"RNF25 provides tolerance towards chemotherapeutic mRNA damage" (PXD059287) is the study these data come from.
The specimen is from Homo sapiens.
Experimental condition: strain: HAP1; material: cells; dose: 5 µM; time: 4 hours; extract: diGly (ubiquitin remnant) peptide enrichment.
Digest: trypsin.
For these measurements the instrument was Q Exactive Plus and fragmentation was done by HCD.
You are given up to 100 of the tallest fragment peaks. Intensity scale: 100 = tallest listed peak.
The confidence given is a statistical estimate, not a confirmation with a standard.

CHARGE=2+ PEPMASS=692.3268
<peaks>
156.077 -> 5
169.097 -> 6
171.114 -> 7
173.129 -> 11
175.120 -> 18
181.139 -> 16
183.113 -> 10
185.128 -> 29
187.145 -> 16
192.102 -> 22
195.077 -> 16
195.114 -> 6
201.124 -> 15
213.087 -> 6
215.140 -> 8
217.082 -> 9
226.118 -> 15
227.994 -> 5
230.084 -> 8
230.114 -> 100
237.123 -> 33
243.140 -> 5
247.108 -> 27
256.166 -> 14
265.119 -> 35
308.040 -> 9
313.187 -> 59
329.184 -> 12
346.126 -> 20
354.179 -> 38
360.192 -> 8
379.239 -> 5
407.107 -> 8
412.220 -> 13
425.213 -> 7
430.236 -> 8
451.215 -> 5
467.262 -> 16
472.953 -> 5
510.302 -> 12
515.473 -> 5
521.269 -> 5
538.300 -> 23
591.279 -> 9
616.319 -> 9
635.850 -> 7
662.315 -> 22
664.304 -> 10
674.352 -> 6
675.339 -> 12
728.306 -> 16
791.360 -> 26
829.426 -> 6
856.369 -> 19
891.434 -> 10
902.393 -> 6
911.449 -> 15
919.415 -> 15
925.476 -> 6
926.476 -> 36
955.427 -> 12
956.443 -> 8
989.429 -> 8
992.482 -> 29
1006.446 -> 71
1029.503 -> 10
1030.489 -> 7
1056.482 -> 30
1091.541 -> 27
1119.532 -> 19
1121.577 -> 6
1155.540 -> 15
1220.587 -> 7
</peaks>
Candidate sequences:
1. YTISQEAYDQR(+10.01) (0.99)
Mods: a heavy SILAC label on R11 | Precursor mass error: +3.5 ppm | Explained intensity: 33% | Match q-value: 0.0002 | Protein's organism: Homo sapiens | Observed mass: 1382.639 Da | Order taken from the database: none
Ions assigned:
- y1, 185.128
- a2, 237.123
- b2-H2O, 247.108
- b2, 265.119
- y2, 313.187
- ISQ internal, 329.184
- b3-H2O, 360.192
- y4, 591.279
- y5, 662.315
- y6, 791.360
- y7-NH3, 902.393
- y7, 919.415
- b8, 956.443
- y8-NH3, 989.429
- y8, 1006.446
- y9, 1119.532
- y10, 1220.587